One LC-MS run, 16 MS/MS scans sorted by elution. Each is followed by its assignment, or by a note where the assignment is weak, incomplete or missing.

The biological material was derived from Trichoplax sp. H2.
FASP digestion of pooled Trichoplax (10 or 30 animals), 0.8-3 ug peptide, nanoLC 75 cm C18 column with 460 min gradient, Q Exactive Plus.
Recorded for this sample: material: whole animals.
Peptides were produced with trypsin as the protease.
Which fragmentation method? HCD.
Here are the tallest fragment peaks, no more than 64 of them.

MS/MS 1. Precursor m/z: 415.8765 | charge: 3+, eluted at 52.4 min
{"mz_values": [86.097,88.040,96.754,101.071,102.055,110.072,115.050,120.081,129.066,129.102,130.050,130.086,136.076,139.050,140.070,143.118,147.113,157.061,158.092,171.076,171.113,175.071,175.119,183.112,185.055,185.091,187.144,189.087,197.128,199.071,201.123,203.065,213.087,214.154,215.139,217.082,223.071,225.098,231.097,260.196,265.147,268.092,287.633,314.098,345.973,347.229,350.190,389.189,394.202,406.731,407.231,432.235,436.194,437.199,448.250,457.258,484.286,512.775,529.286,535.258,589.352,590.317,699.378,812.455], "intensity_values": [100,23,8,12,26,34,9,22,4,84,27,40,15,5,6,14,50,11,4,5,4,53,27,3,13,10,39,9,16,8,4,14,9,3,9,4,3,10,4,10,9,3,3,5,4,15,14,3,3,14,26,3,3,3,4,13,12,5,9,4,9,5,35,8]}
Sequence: DSETLSQHSIK at M+1
ID confidence: very high, 99%
Other candidates: none
Modifications: none | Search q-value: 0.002 | Order taken from the database: D1-S2, S6-Q7
Ions assigned: 86.097 [immonium L/I], 88.040 [a1], 101.071 [immonium Q], 102.055 [immonium E], 110.072 [immonium H], 129.102 [y1-18], 130.086 [y1-17], 147.113 [y1], 175.071 [a2], 183.112 [internal LS-18], 185.055 [b2-18], 187.144 [internal TL-28], 189.087 [internal SE-28], 197.128 [internal TL-18], 199.071 [internal SE-18], 201.123 [internal LS], 203.065 [b2], 213.087 [internal ET-18], 215.139 [internal TL], 217.082 [internal SE], 225.098 [internal HS], 231.097 [internal ET], 260.196 [y2], 314.098 [b3-18], 347.229 [y3], 350.190 [y6^2], 406.731 [y7^2], 407.231 [y7^2+i], 448.250 [y8-18^2], 457.258 [y8^2], 484.286 [y4], 512.775 [y9-18^2], 699.378 [y6], 812.455 [y7]

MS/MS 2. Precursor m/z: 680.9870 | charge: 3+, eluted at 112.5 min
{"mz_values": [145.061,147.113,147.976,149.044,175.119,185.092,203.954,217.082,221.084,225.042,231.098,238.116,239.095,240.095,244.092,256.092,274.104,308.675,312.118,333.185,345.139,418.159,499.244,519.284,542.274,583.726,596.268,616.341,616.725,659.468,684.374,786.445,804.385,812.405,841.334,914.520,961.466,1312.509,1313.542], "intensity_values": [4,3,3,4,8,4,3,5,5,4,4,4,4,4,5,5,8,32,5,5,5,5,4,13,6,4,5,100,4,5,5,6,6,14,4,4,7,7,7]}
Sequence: AGDTAPTHTC[Carbamidomethyl]N[Deamidated]GAGIPSVTGR
ID confidence: high, 85%
Other candidates: another sequence or form [very low, 15%]
Modifications: carbamidomethylation on C10 and deamidation on N11 | Order taken from the database: A1-D3, A5-N11, G12-A13, S17-V18, T19-G20
Ions assigned: 175.119 [y1], 185.092 [internal PS], 217.082 [internal DT], 244.092 [b3], 256.092 [internal GDT-18], 274.104 [internal GDT], 308.675 [y6^2], 333.185 [y3], 345.139 [b4], 519.284 [y5], 583.726 [b12-18^2], 596.268 [b7-18], 616.341 [y6], 786.445 [y8], 804.385 [y16-18^2], 914.520 [y10], 1312.509 [b14]

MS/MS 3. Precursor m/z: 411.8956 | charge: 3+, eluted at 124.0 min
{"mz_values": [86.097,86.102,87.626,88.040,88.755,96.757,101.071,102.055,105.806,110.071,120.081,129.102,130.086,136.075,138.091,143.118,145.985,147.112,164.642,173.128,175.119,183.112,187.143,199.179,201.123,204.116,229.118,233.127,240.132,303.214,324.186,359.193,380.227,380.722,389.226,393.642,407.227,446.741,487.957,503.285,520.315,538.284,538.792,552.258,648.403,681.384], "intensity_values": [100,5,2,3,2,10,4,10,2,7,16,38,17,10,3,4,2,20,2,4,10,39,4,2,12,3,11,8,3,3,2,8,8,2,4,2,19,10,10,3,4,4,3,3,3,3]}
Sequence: EVLDEKLPYK
ID confidence: very high, 99%
Other candidates: none
Modifications: none | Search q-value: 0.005 | Termini: one end was not made by the enzyme | Order taken from the database: E1-V2, P8-Y9
Ions assigned: 86.097 [immonium L/I], 88.040 [immonium D], 102.055 [a1], 129.102 [y1-18], 130.086 [y1-17], 136.075 [immonium Y], 147.112 [y1], 201.123 [a2], 204.116 [y3^2], 229.118 [b2], 324.186 [b3-18], 380.227 [y6-18^2], 380.722 [y6-17^2], 389.226 [y6^2], 407.227 [y3], 446.741 [y7^2], 503.285 [y8^2], 520.315 [y4], 648.403 [y5]

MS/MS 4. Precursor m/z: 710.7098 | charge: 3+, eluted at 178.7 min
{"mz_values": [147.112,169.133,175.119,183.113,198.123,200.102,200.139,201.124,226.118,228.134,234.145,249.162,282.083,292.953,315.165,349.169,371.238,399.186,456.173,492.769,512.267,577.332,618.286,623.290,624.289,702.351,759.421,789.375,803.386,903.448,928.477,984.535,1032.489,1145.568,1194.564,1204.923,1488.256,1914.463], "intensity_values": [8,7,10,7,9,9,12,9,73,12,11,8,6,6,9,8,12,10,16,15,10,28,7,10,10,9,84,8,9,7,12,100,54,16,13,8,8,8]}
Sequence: KITYAPDENIPQPTAEITK at M+1
ID confidence: high, 90%
Other candidates: none
Modifications: none | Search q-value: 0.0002 | Order taken from the database: K1-A5, P6-N9, P11-Q12, P13-T18
Ions assigned: 147.112 [y1], 198.123 [internal PQ-28], 200.139 [internal NI-28], 226.118 [internal PQ], 228.134 [internal NI], 399.186 [internal PTAE], 456.173 [internal PDEN], 492.769 [y9^2], 512.267 [internal PTAEI], 577.332 [b5], 759.421 [y7], 984.535 [y9], 1032.489 [b9], 1145.568 [b10]

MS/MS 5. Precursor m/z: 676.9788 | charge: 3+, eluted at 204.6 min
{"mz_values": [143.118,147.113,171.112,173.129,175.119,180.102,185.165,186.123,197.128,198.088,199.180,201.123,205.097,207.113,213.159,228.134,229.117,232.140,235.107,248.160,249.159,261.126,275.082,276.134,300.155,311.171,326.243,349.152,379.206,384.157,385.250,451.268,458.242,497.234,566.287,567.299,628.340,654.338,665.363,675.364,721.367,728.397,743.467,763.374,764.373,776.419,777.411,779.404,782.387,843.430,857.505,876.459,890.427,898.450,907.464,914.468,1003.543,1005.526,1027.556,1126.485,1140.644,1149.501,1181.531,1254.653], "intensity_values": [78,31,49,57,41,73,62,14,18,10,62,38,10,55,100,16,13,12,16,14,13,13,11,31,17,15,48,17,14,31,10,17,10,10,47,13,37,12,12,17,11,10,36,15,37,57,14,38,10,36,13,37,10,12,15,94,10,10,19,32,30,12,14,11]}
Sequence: SFNLEAGQNC[Carbamidomethyl]QNVDYLR at M+1
ID confidence: very high, 98%
Other candidates: none
Modifications: carbamidomethylation on C10 | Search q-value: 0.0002 | Order taken from the database: S1-F2, L4-Q8, N9-C10, Y15-L16
Ions assigned: 175.119 [y1], 207.113 [a2], 235.107 [b2], 349.152 [b3], 451.268 [y3], 566.287 [y4], 665.363 [y5], 779.404 [y6], 890.427 [y7-17], 907.464 [y7], 1181.531 [y9]

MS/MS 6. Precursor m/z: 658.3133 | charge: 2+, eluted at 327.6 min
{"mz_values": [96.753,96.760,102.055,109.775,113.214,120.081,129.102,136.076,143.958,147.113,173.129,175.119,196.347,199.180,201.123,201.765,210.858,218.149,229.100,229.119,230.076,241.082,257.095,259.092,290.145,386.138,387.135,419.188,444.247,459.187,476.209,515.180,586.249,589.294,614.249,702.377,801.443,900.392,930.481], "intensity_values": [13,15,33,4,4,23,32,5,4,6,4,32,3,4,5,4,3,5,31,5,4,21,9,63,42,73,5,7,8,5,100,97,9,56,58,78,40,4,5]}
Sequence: C[Pyro-carbamidomethyl]IEEVIIGEDR
ID confidence: moderate, 75%
Other candidates: another sequence or form [very low, 25%]
Ions assigned: 102.055 [immonium E], 175.119 [y1], 201.123 [internal EV-28], 229.100 [a2], 229.119 [internal EV], 241.082 [internal EE-18], 257.095 [b2], 259.092 [internal EE], 290.145 [y2], 386.138 [b3], 419.188 [y3], 459.187 [y4-17], 476.209 [y4], 515.180 [b4], 586.249 [a5], 589.294 [y5], 614.249 [b5], 702.377 [y6], 801.443 [y7], 930.481 [y8]

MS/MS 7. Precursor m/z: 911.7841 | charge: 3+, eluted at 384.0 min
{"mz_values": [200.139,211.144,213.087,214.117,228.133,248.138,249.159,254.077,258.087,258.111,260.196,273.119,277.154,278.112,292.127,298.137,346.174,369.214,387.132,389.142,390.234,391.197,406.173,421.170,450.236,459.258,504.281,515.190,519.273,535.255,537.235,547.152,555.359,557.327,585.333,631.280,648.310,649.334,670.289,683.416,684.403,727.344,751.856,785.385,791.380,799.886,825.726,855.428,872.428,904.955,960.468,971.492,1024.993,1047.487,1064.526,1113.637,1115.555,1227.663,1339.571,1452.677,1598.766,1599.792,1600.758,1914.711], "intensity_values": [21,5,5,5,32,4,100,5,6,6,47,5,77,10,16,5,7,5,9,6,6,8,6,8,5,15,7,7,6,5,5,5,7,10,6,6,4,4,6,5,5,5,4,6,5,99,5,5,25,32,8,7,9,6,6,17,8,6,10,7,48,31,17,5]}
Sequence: YLLNYQEPIPC[Carbamidomethyl]EQLVSHLC[Carbamidomethyl]DIK at M+1
ID confidence: high, 85%
Other candidates: another sequence or form [very low, 15%]
Modifications: carbamidomethylation on C11 and carbamidomethylation on C19 | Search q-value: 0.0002 | Order taken from the database: Y1-L2, Y5-E7, P8-I9, P10-L14, H17-L18, C19-D20, I21-K22
Ions assigned: 200.139 [internal LN-28], 211.144 [internal PI], 228.133 [internal LN], 249.159 [a2], 260.196 [y2], 277.154 [b2], 278.112 [internal NY], 292.127 [internal YQ], 387.132 [internal PC[Carbamidomethyl]E], 390.234 [b3], 391.197 [internal LNY], 406.173 [internal NYQ], 421.170 [internal YQE], 504.281 [b4], 515.190 [internal PC[Carbamidomethyl]EQ], 535.255 [y4], 649.334 [b5-18], 727.344 [internal PC[Carbamidomethyl]EQLV], 785.385 [y6], 791.380 [y13-17^2], 799.886 [y13^2], 872.428 [y7], 904.955 [y15^2], 960.468 [y16-18^2], 971.492 [y8], 1024.993 [y17-17^2], 1598.766 [y13]

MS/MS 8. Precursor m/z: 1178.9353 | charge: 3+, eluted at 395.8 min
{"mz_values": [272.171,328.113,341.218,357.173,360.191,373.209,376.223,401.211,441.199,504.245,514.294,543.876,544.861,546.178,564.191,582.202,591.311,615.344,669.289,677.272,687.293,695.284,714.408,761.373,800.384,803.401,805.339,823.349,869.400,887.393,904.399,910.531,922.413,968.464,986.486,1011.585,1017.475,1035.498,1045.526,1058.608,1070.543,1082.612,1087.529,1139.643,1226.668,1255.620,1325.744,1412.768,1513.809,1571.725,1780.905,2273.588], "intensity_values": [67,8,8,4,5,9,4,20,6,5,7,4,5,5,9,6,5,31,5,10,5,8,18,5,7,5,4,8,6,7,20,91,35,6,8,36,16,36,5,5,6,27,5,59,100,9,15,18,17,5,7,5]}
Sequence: ESDSYIQVLPVYPDDLSVTSVSGATPVVTLEPR at M+1
ID confidence: very high, 99%
Other candidates: none
Modifications: none | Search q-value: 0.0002 | Order taken from the database: E1-Y5, P10-Y12, P13-V18, P26-V27, P32-R33
Ions assigned: 272.171 [y2], 328.113 [internal PDD], 341.218 [internal IQV], 360.191 [internal PVY], 401.211 [y3], 441.199 [internal PDDL], 514.294 [y4], 564.191 [b5-18], 582.202 [b5], 615.344 [y5], 677.272 [b6-18], 687.293 [internal PVYPDD], 695.284 [b6], 714.408 [y6], 805.339 [b7-18], 823.349 [b7], 904.399 [b8-18], 910.531 [y8], 922.413 [b8], 1011.585 [y9], 1017.475 [b9-18], 1035.498 [b9], 1070.543 [y21^2], 1082.612 [y10], 1139.643 [y11], 1226.668 [y12], 1325.744 [y13], 1412.768 [y14], 1513.809 [y15]

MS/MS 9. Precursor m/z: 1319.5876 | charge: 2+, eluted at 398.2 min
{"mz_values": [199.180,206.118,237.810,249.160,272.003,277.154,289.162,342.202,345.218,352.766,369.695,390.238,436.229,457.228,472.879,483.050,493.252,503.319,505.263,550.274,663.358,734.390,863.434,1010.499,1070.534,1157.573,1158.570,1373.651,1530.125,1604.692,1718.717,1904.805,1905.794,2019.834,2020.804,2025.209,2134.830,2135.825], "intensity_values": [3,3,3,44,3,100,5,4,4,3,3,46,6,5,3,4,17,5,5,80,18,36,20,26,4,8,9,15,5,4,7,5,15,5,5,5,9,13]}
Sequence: IYIIDDGEDDDSEFFEALGGFNR at M+1
ID confidence: very high, 99%
Other candidates: none
Modifications: none | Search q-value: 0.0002 | Order taken from the database: I1-Y2, G7-E8, S12-E13, N22-R23
Ions assigned: 249.160 [a2], 277.154 [b2], 289.162 [y2], 342.202 [internal IID], 390.238 [b3], 436.229 [y3], 457.228 [internal IIDD], 493.252 [y4], 503.319 [b4], 505.263 [internal YIID], 550.274 [y5], 663.358 [y6], 734.390 [y7], 863.434 [y8], 1010.499 [y9], 1157.573 [y10], 1158.570 [y10+i], 1373.651 [y12], 1718.717 [y15], 1904.805 [y17], 1905.794 [y17+i], 2019.834 [y18], 2134.830 [y19], 2135.825 [y19+i]

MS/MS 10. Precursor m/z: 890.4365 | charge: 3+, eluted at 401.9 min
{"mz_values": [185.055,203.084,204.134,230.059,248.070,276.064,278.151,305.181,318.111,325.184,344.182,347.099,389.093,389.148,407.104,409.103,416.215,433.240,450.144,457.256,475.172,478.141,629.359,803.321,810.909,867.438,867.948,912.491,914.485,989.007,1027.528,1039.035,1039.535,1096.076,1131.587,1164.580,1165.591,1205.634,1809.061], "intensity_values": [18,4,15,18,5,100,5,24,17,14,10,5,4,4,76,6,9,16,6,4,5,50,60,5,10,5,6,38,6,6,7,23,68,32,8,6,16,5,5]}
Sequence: C[Carbamidomethyl]DMAITELLSQLQHDPWPVQTGK at M+2
ID confidence: high, 90%
Other candidates: none
Modifications: carbamidomethylation on C1 | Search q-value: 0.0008 | Order taken from the database: C1-D2, T6-L9, S10-Q13, H14-D15, P16-W17, P18-V19, G22-K23
Ions assigned: 203.084 [internal MA], 204.134 [y2], 248.070 [a2], 276.064 [b2], 305.181 [y3], 318.111 [internal DMA], 325.184 [internal PVQ], 344.182 [internal ITE], 389.093 [b3-18], 407.104 [b3], 416.215 [y4-17], 433.240 [y4], 450.144 [a4], 478.141 [b4], 629.359 [y6], 810.909 [y14^2], 912.491 [y8], 1039.035 [y18^2], 1039.535 [y18^2+i], 1164.580 [y10], 1165.591 [y10+i]

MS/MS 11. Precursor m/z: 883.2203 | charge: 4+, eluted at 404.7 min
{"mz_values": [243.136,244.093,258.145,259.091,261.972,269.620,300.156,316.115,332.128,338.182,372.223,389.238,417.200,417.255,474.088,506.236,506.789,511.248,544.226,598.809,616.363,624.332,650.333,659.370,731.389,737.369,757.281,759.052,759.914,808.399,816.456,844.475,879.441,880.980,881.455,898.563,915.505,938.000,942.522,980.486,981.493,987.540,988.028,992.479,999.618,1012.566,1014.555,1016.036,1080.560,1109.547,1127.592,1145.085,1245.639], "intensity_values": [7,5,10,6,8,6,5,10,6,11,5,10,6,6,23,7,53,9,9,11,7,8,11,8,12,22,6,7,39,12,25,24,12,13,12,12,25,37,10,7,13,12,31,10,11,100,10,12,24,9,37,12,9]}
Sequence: SHLEDSLSLGRPLLIENVGEELDPALDNILEK at M+1
ID confidence: very high, 99%
Other candidates: none
Modifications: none | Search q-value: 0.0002 | Order taken from the database: S1-L3, E4-L14, N28-I29, L30-K32
Ions assigned: 244.093 [internal EN], 258.145 [y2-18], 259.091 [internal EE], 300.156 [internal ALD], 316.115 [internal GEE], 338.182 [b3], 389.238 [y3], 506.789 [y9^2], 511.248 [b10-18^2], 616.363 [y5], 624.332 [internal PALDNI], 731.389 [y6], 759.914 [b14^2], 816.456 [b15^2], 844.475 [y7], 880.980 [b16^2], 915.505 [y8], 938.000 [b17^2], 987.540 [b18^2], 1012.566 [y9], 1016.036 [b19^2], 1080.560 [b20^2], 1127.592 [y10], 1145.085 [b21^2]

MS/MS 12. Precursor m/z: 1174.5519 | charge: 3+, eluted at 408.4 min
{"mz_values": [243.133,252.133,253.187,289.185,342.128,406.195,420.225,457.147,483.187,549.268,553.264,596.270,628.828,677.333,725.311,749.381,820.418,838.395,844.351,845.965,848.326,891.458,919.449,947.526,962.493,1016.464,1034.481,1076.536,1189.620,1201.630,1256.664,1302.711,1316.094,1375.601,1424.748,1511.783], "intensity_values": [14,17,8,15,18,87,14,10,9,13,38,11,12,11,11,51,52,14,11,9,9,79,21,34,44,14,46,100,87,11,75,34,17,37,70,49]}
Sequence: ELKGNDYVDPEDPATMAENELLNAAASIEMAAK at M+1
ID confidence: moderate, 70%
Other candidates: ELKGNDYVDPEDPATMAEN[Deamidated]ELLNAAASIEMAAK [very low, 20%]
A deamidated peptide is hard to tell from a heavier isotope of the unmodified one.
Ions assigned (top candidate): 243.133 [b2], 289.185 [y3], 342.128 [internal DPE], 420.225 [y4], 549.268 [y5], 749.381 [y7], 820.418 [y8], 891.458 [y9], 919.449 [b8], 962.493 [y10], 1016.464 [b9-18], 1034.481 [b9], 1076.536 [y11], 1189.620 [y12], 1302.711 [y13], 1375.601 [b12]

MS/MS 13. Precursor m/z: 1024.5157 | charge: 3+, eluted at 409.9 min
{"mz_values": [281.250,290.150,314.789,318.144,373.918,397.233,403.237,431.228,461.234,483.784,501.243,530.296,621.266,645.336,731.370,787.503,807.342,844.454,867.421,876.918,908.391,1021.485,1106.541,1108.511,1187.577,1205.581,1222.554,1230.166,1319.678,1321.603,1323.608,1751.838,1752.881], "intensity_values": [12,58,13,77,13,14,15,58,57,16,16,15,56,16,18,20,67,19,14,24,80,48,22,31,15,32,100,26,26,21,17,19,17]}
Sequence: TVGNLYTLEDVLPGYLVNSLTWC[Carbamidomethyl]GQEK at M+2
ID confidence: high, 90%
Other candidates: none
Modifications: carbamidomethylation on C23 | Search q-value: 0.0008 | Order taken from the database: T1-D10, P13-L16, G24-K27
Ions assigned: 318.144 [internal PGY], 431.228 [internal LPGY], 461.234 [y4], 530.296 [internal PGYLV], 621.266 [y5], 731.370 [b7-18], 807.342 [y6], 844.454 [b8-18], 867.421 [y15-18^2], 908.391 [y7], 1021.485 [y8], 1106.541 [b10], 1108.511 [y9], 1187.577 [b11-18], 1205.581 [b11], 1222.554 [y10], 1321.603 [y11], 1751.838 [y15]

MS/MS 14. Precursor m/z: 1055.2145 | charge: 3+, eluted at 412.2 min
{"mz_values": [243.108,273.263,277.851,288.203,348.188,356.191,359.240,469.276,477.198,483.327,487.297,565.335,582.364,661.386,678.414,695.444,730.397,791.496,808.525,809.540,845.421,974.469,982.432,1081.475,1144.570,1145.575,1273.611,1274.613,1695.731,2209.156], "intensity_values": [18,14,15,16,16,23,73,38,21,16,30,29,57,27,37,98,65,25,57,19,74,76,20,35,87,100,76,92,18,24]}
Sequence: ILNQLLLPSEYVYENVEGIEDGWQAIR at M+2
ID confidence: high, 90%
Other candidates: none
Modifications: none | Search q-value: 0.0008 | Order taken from the database: I1-Q4, P8-V16, G18-I19, G22-W23, I26-R27
Ions assigned: 243.108 [internal NQ], 288.203 [y2], 356.191 [internal LNQ], 359.240 [y3], 469.276 [b4], 477.198 [internal PSEY], 487.297 [y4], 565.335 [b5-17], 582.364 [b5], 678.414 [b6-17], 695.444 [b6], 730.397 [y6], 791.496 [b7-17], 808.525 [b7], 845.421 [y7], 974.469 [y8], 1144.570 [y10], 1145.575 [y10+i], 1273.611 [y11], 1274.613 [y11+i]

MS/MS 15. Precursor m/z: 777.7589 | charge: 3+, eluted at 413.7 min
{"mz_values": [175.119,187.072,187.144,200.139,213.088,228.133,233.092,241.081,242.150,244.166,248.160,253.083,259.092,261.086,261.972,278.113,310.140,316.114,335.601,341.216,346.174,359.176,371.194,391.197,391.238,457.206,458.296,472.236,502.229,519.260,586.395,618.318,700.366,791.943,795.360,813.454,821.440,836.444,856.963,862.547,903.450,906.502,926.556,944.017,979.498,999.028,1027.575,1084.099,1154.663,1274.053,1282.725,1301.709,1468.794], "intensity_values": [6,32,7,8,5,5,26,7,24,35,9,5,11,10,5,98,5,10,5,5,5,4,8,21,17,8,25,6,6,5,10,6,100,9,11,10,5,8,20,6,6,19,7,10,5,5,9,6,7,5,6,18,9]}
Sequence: YNLQVMIADIDKLLPPDFPK at M+1
ID confidence: high, 90%
Other candidates: none
Modifications: none | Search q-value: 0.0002 | Order taken from the database: M6-I7, A8-D9, I10-L13, P15-D17, P19-K20
Ions assigned: 187.072 [internal AD], 200.139 [internal NL-28], 213.088 [internal PD], 228.133 [internal NL], 242.150 [internal LQ], 244.166 [y2], 261.086 [b2-17], 278.113 [b2], 310.140 [internal PPD], 341.216 [internal LQV], 359.176 [internal QVM], 391.197 [b3], 391.238 [y3], 457.206 [internal PPDF], 472.236 [internal DIDK], 502.229 [b4-17], 519.260 [b4], 618.318 [b5], 700.366 [y6], 813.454 [y7], 856.963 [y15^2], 906.502 [y16^2], 1084.099 [y19^2], 1282.725 [y11], 1468.794 [y13]

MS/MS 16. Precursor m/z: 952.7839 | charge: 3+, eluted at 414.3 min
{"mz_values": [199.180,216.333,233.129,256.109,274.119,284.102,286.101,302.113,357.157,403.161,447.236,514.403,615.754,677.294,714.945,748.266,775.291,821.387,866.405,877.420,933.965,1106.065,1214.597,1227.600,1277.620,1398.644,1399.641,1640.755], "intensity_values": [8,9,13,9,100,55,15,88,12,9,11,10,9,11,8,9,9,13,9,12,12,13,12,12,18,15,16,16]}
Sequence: DWTDQETLLLLEGLEMYKDDWNK at M+1
ID confidence: high, 90%
Other candidates: none
Modifications: none | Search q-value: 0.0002 | Order taken from the database: D1-W2, D4-E6, T7-L8, L11-E12, G13-K18, W21-K23
Ions assigned: 274.119 [a2], 284.102 [b2-18], 302.113 [b2], 403.161 [b3], 447.236 [y3], 677.294 [y5], 775.291 [b6], 877.420 [y14^2], 933.965 [y15^2], 1277.620 [y21^2], 1398.644 [y11], 1399.641 [y11+i], 1640.755 [y13]